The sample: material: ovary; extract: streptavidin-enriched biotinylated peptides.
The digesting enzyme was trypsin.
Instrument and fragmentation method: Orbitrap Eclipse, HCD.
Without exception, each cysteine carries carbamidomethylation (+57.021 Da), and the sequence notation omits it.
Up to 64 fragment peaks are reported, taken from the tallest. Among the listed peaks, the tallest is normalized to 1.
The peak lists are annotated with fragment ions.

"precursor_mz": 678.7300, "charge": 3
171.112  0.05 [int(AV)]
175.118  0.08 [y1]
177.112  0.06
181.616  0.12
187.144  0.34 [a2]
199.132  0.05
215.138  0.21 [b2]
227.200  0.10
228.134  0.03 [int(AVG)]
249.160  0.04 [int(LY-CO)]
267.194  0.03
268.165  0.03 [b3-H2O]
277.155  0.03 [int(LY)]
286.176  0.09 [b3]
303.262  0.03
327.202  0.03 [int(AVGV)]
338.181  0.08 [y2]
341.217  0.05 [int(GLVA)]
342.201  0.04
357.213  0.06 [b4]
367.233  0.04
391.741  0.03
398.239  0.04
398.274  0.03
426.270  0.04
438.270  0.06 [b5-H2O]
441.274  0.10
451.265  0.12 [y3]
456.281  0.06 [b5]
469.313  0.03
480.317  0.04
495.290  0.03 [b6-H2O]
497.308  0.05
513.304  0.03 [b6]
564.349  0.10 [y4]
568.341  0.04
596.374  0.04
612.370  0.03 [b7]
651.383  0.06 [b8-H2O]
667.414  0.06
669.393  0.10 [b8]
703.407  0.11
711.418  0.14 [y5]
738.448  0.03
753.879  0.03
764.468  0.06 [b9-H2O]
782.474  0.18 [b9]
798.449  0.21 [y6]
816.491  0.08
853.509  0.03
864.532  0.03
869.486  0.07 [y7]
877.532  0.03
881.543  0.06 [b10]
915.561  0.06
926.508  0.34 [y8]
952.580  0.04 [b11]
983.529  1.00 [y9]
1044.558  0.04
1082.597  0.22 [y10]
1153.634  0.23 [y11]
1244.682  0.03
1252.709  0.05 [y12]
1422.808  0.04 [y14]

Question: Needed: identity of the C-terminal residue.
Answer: R, that is, arginine.

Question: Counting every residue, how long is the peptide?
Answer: 21 amino acid residues.

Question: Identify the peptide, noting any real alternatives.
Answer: TLAAVGVGLVAVGGASFLLYR
Assignment confidence: 99%